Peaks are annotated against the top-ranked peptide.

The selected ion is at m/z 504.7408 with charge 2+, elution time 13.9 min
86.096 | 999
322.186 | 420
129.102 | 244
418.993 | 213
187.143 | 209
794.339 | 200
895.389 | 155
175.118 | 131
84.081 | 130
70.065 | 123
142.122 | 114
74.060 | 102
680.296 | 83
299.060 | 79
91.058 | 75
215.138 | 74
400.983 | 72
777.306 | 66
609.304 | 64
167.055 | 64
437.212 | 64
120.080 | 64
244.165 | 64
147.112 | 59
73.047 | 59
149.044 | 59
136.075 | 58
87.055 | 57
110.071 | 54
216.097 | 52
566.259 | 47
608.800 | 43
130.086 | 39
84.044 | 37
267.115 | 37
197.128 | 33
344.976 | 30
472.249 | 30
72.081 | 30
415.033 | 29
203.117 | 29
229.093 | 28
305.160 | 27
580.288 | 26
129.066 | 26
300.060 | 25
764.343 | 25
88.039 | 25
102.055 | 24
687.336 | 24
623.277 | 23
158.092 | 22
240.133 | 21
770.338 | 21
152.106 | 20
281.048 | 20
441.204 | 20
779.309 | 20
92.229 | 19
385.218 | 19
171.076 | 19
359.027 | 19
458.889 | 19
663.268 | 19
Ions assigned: 175.118 y_1 +R; 322.186 y_2 +F; 437.212 y_3 +D; 566.259 y_4 +E; 680.296 y_5 +N; 794.339 y_6 +N; 895.389 y_7 +T; 215.138 b_2 +IT; 158.092 y_1-NH3; 305.160 y_2-NH3; 663.268 y_5-NH3; 777.306 y_6-NH3; 197.128 b_2-H2O; 187.143 a_2; 216.097 int TN; 229.093 int NN; 74.060 immonium T; 84.044 immonium E-H2O; 86.096 immonium L/I; 87.055 immonium N; 88.039 immonium D; 102.055 immonium E; 120.080 immonium F
Potential peptides:
1. ITNNEDFR (confidence 99%)
Modifications: none; Molecular formula: C42H65N13O16; Bond coverage: 7 of 7; Neutral mass: 1007.467 Da; Cleavage: one end was not made by the enzyme

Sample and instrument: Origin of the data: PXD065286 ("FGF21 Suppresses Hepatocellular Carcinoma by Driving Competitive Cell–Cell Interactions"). Sample origin: Canis lupus familiaris. Experimental condition: strain: MDCK; material: cells; genotype: FLAG-tagged ASK1 stable expression with tetracycline-inducible Scrib shRNA; extract: biotin switch, anti-FLAG immunoprecipitation of ASK1, trypsin digest. The protease here was trypsin. Instrument | Q Exactive.